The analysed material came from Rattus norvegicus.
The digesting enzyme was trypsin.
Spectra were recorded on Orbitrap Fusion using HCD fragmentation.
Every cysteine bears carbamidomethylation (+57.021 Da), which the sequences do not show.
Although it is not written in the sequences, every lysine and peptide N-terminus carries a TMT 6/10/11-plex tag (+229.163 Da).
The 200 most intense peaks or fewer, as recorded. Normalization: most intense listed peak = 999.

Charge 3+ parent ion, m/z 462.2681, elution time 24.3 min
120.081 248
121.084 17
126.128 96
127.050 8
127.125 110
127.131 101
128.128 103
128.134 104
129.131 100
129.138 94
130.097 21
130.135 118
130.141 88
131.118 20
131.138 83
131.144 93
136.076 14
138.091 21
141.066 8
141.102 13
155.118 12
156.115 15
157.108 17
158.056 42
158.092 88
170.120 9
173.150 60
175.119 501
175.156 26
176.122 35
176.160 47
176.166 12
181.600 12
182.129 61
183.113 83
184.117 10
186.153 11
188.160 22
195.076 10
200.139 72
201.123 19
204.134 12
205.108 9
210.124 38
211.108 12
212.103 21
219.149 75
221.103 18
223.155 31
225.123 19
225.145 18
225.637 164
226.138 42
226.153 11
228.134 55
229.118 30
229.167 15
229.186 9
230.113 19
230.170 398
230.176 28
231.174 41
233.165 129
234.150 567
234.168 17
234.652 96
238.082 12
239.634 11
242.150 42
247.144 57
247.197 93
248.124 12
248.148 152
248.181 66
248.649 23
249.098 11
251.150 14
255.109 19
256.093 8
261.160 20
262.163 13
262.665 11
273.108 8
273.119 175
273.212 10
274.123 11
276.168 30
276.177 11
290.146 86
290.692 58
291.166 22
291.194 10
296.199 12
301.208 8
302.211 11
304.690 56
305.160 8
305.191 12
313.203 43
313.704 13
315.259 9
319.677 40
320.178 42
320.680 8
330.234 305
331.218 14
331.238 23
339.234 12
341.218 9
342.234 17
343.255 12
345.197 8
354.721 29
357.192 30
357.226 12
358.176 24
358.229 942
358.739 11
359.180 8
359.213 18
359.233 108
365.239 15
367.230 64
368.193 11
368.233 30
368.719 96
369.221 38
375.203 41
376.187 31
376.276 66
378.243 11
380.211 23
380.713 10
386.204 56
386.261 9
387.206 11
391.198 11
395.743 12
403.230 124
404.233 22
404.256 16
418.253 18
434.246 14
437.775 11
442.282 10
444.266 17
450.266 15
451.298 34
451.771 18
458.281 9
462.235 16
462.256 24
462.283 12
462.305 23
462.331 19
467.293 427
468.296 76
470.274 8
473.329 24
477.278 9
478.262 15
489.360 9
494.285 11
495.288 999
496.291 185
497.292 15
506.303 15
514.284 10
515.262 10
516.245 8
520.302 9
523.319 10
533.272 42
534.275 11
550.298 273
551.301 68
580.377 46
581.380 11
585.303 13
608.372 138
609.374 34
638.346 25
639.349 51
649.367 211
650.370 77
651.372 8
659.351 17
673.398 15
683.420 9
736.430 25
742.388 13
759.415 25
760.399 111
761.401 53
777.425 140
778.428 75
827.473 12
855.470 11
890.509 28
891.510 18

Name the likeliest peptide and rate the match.
QHIQVFIDR
Posterior probability: 0.99

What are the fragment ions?
120.081,immonium F
121.084,immonium F isotope
126.128,tag reporter
127.125,tag reporter
127.131,tag reporter
128.128,tag reporter
128.134,tag reporter
129.131,tag reporter
129.138,tag reporter
130.135,tag reporter
130.141,tag reporter
131.138,tag reporter
131.144,tag reporter
157.108,y1-H2O
158.092,y1-NH3
175.119,y1
176.122,y1 isotope
200.139,int(QV-CO)
201.123,int(ID-CO)
219.149,int(VF-CO)
223.155,int(HI-CO)
228.134,int(QV)
229.118,int(ID)
230.170,whole tag
231.174,whole tag isotope
233.165,int(FI-CO)
234.168,int(FI-CO) isotope
239.634,b2-NH3 2+
242.150,int(IQ)
247.144,int(VF)
248.148,b2 2+
248.649,b2 2+ isotope
251.150,int(HI)
261.160,int(FI)
273.119,y2-NH3
274.123,y2-NH3 isotope
290.146,y2
304.690,b3 2+
305.191,b3 2+ isotope
330.234,a1
331.238,a1 isotope
341.218,int(IQV)
358.229,b1
368.719,b4 2+
369.221,b4 2+ isotope
375.203,int(QVF)
376.187,int(FID)
380.211,y6-H2O 2+
380.713,y6-H2O 2+ isotope
386.204,y3-NH3
387.206,y3-NH3 isotope
403.230,y3
404.233,y3 isotope
418.253,b5 2+
467.293,a2
468.296,a2 isotope
477.278,b2-H2O
478.262,b2-NH3
495.288,b2
496.291,b2 isotope
497.292,b2 2nd isotope
514.284,y8 2+
533.272,y4-NH3
534.275,y4-NH3 isotope
550.298,y4
551.301,y4 isotope
580.377,a3
581.380,a3 isotope
608.372,b3
609.374,b3 isotope
649.367,y5
650.370,y5 isotope
651.372,y5 2nd isotope
736.430,b4
759.415,y6-H2O
760.399,y6-NH3
761.401,y6-NH3 isotope
777.425,y6
778.428,y6 isotope
890.509,y7
891.510,y7 isotope

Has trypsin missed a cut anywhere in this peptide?
None present.

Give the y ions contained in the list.
y1, y2, y3, y4, y5, y6, y7 and y8.